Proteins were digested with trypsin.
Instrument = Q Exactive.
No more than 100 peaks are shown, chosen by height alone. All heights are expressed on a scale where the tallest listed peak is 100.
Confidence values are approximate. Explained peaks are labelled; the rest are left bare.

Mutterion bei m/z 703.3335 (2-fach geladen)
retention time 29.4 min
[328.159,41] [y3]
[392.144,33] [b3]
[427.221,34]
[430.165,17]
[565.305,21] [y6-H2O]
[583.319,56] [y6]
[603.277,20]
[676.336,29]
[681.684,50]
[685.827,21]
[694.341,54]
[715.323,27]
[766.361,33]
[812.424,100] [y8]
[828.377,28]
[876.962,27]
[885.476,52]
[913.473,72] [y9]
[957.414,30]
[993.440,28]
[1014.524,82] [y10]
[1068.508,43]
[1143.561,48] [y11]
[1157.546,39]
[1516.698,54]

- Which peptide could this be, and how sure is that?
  {"FDETTTQGVVHTA": "99%"}

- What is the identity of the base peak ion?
  m/z: 812.424 | Ion: y8 | Description: the last 8 residues (TQGVVHTA), charge 1+

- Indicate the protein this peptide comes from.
  Polyprotein of EF-Ts, chloroplastic (PETs, Q9SZD6), residues 325 to 337; the same sequence is also encoded elsewhere (other genes: 1).